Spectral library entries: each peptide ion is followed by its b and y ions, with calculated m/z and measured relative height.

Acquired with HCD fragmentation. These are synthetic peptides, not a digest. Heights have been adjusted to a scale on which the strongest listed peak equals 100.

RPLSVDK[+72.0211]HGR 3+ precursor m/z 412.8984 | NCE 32
127.584 2 b(2)++
175.119 27 y(1)+
185.103 51 y(3)++
232.140 46 y(2)+
254.161 12 b(2)+
285.161 100 y(4)++
334.690 1 b(6)++
342.675 12 y(5)++
367.245 8 b(3)+
369.199 52 y(3)+
392.209 52 y(6)++
435.725 1 y(7)++
454.277 39 b(4)+
492.267 4 y(8)++
503.277 13 b(8)++
531.788 2 b(9)++
540.793 7 y(9)++
553.346 10 b(5)+
569.315 23 y(4)+
668.373 55 b(6)+
684.342 28 y(5)+
783.411 6 y(6)+
868.489 9 b(7)+
870.443 6 y(7)+
983.527 2 y(8)+
1080.580 3 y(9)+

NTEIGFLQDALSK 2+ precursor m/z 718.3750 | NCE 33
147.113 10 y(1)+
216.098 100 b(2)+
234.145 19 y(2)+
345.140 38 b(3)+
347.229 11 y(3)+
387.721 1 y(7)++
418.266 21 y(4)+
458.225 3 b(4)+
515.246 3 b(5)+
533.293 19 y(5)+
661.352 20 y(6)+
661.354 20 y(12)++
774.436 28 y(7)+
921.504 15 y(8)+
978.525 90 y(9)+
1091.609 35 y(10)+
1220.652 17 y(11)+

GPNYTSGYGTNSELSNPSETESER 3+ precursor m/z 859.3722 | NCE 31
155.081 5 b(2)+
175.119 13 y(1)+
269.124 6 b(3)+
304.162 4 y(2)+
391.194 12 y(3)+
432.188 12 b(4)+
467.709 30 y(8)++
520.236 6 y(4)+
524.731 3 y(9)++
533.235 5 b(5)+
620.267 4 b(6)+
621.284 18 y(5)+
624.789 1 y(11)++
677.289 3 b(7)+
689.310 2 y(12)++
750.326 14 y(6)+
837.358 21 y(7)+
840.352 7 b(8)+
868.882 1 y(16)++
897.374 4 b(9)+
934.411 100 y(8)+
998.421 3 b(10)+
1022.440 1 y(19)++
1048.454 14 y(9)+
1112.464 3 b(11)+
1135.486 22 y(10)+
1199.496 3 b(12)+
1211.517 2 y(22)++
1248.570 8 y(11)+
1328.539 5 b(13)+
1377.613 2 y(12)+
1441.623 2 b(14)+
1642.698 1 b(16)+

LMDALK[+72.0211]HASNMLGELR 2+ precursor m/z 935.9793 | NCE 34
175.119 50 y(1)+
245.132 8 b(2)+
288.203 25 y(2)+
360.159 21 b(3)+
417.246 9 y(3)+
431.196 22 b(4)+
474.267 8 y(4)+
564.285 19 y(10)++
587.351 8 y(5)+
664.343 9 y(11)++
744.396 7 b(6)+
756.404 9 y(13)++
813.917 6 y(14)++
832.435 10 y(7)+
881.455 8 b(7)+
919.467 39 y(8)+
952.492 8 b(8)+
990.504 62 y(9)+
1127.563 100 y(10)+
1327.679 36 y(11)+

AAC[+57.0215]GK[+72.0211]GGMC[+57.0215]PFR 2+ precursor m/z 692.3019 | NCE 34
143.081 22 b(2)+
175.119 100 y(1)+
360.134 32 b(4)+
419.240 88 y(3)+
617.271 13 b(6)+
767.333 19 y(6)+
824.354 82 y(7)+
1081.492 67 y(9)+

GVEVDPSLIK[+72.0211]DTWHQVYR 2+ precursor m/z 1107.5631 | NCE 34
157.097 61 b(2)+
175.119 100 y(1)+
286.140 58 b(3)+
338.182 18 y(2)+
385.208 15 b(4)+
437.251 18 y(3)+
565.309 26 y(4)+
702.368 35 y(5)+
857.949 21 y(13)++
888.448 15 y(6)+
889.441 17 b(15)++
989.495 51 y(7)+
1029.518 15 y(16)++
1104.522 46 y(8)+
1304.638 43 y(9)+
1417.722 17 y(10)+